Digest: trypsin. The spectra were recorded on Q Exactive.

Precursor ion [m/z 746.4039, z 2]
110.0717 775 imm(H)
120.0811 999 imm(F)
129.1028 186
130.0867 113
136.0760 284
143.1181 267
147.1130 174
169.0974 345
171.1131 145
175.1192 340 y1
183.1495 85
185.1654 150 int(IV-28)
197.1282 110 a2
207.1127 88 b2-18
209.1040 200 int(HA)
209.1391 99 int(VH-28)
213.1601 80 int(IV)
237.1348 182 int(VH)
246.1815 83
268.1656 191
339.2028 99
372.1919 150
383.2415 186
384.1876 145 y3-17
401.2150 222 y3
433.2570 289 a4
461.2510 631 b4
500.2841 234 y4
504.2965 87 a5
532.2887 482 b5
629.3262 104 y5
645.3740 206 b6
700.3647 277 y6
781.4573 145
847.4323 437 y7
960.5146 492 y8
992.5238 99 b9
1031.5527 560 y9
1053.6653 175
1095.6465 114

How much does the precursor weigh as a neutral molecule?
1490.793 Da, the result of (m/z minus 1.00728) times 2.

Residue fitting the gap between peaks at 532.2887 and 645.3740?
A difference of 113.0853 is observed; it matches leucine or isoleucine (L/I), residue mass 113.0841.

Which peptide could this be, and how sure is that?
{"[Gln->pyro-Glu]-QIVHALFAEVPER": 0.99}